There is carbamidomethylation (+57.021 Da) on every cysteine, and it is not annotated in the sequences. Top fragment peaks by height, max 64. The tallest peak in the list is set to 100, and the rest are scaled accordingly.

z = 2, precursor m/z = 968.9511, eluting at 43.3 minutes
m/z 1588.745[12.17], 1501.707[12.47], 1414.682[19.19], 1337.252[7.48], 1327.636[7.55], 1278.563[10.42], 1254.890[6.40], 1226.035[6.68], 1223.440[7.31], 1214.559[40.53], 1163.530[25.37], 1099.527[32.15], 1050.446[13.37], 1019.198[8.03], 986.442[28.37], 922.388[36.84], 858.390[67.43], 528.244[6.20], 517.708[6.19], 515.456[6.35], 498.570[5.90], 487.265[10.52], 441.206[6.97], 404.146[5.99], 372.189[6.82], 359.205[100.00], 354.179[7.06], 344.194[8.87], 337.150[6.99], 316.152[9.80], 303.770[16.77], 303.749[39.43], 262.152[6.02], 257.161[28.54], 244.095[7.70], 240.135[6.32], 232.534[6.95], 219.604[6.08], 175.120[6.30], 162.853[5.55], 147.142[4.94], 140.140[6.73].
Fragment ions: y1 175.120, y2 262.152, y3 359.205, y4 487.265, y8 922.388, y9 1050.446, y10 1163.530, y11 1278.563, b5 372.189, y8-CH4SO 858.390, y13-CH4SO 1414.682, y14-CH4SO 1501.707, y15-CH4SO 1588.745, b5-H2O 354.179, b6-H2O 441.206, b7-H2O 528.244, b13-H2O 1214.559, a5 344.194, internal SLD 316.152
ID: GGGLSSSLDLQGCM(ox)AQPSR, 99%
Modified residues: oxidation on M14
Formula: C76H129N25O30S2
Intensity explained: 61%
Bond coverage: 9 of 18
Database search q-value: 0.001

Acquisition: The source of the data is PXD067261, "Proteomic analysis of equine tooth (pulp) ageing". The sample analysed here came from Equus caballus. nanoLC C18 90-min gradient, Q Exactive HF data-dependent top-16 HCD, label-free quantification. Sample conditions: material: dental pulp of cheek tooth; extract: guanidine hydrochloride extract. Proteins were cut into peptides with trypsin. Mass spectrometer: Q Exactive HF.